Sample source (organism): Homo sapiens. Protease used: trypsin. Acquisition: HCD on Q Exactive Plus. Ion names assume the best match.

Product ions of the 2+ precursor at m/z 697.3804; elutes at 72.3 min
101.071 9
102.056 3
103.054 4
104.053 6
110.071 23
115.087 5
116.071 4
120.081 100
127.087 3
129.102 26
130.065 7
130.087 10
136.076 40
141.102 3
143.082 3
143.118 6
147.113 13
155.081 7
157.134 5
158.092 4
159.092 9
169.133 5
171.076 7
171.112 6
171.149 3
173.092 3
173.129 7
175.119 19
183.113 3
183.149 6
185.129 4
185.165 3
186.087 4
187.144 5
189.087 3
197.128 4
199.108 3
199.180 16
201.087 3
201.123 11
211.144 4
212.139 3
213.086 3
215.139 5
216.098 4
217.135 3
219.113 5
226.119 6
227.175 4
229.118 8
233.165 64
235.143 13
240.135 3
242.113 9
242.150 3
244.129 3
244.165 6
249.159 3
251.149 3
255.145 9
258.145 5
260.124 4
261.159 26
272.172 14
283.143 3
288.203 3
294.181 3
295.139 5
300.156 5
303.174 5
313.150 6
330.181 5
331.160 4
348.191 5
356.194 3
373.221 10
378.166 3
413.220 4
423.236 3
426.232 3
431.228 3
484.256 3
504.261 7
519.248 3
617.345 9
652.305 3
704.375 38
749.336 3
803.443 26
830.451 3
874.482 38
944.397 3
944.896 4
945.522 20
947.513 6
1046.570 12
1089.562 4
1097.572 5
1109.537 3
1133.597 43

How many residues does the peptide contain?
It contains 13 residues.

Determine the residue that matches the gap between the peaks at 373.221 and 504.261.
The peaks are 131.040 apart, matching methionine (M) with residue mass 131.040.

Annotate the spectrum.
* 175.12 = y1 +R
* 272.17 = y2 +P
* 373.22 = y3 +T
* 504.26 = y4 +M
* 617.35 = y5 +L
* 704.38 = y6 +S
* 803.44 = y7 +V
* 874.48 = y8 +A
* 945.52 = y9 +A
* 1046.57 = y10 +T
* 1133.60 = y11 +S
* 261.16 = b2 +FL
* 348.19 = b3 +S
* 158.09 = y1-NH3
* 255.15 = y2-NH3
* 356.19 = y3-NH3
* 330.18 = b3-H2O
* 431.23 = b4-H2O
* 233.17 = a2
* 115.09 = internal-AA-CO
* 143.08 = internal-AA
* 143.12 = internal-AV-CO
* 155.08 = internal-TA-H2O
* 171.08 = internal-ST-H2O
* 171.11 = internal-AV
* 173.09 = internal-TA
* 173.13 = internal-LS-CO
* 183.11 = internal-LS-H2O
* 189.09 = internal-ST
* 199.11 = internal-TP
* 201.12 = internal-LS
* 226.12 = internal-TAA-H2O
* 240.14 = internal-AVS-H2O
* 242.11 = internal-STA-H2O
* 242.15 = internal-AAV
* 244.13 = internal-TAA
* 258.15 = internal-AVS
* 260.12 = internal-STA
* 331.16 = internal-STAA
* 104.05 = imm M
* 120.08 = imm F

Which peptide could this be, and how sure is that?
1) FLSTAAVSLMTPR (confident)

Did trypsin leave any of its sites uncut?
It has none.

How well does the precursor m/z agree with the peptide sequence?
The m/z calculates to 697.3790, so the error is +2.0 ppm.